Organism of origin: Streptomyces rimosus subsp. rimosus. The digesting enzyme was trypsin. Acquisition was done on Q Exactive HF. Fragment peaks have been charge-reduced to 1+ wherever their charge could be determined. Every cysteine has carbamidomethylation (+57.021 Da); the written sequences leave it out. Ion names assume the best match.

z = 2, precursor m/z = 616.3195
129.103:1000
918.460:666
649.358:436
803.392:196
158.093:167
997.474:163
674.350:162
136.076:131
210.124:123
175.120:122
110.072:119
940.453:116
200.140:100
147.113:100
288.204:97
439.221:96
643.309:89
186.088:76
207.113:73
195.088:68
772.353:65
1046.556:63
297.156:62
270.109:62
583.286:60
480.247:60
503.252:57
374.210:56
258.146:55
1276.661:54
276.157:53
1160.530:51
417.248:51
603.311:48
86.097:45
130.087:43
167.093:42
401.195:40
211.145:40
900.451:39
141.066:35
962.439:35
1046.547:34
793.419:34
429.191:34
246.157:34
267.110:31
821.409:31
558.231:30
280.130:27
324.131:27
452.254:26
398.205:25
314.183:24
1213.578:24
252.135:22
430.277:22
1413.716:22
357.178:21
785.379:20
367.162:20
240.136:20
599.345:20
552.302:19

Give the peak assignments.
86.097 is L/I immonium; 129.103 is y1-18; 130.087 is y1-17; 136.076 is Y immonium; 147.113 is y1; 158.093 is a2; 186.088 is b2; 200.140 is int. AK; 211.145 is int. PL; 258.146 is y2-18; 270.109 is int. PGD; 276.157 is y2; 297.156 is b3-17; 314.183 is b3; 367.162 is int. PGDP; 374.210 is int. PLY; 398.205 is int. KPGD; 439.221 is y3; 480.247 is int. PGDPL; 503.252 is int. PLYE; 552.302 is y4; 583.286 is b6; 643.309 is int. PGDPLY; 649.358 is y5; 793.419 is b8; 803.392 is y7-18; 821.409 is y7; 900.451 is y8-18; 918.460 is y8; 1046.556 is y9

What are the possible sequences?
{"NAKPGDPLYEK": "99%"}

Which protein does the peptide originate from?
phospholipase C (plcN1, A0ABY3YUT3), residues 266 to 276.

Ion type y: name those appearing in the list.
y1, y2, y3, y4, y5, y7, y8 and y9.

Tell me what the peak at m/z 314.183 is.
m/z 314.183 is due to b3, that is, the first 3 residues (NAK), charge 1+.

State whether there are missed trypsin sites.
Missed sites: 0.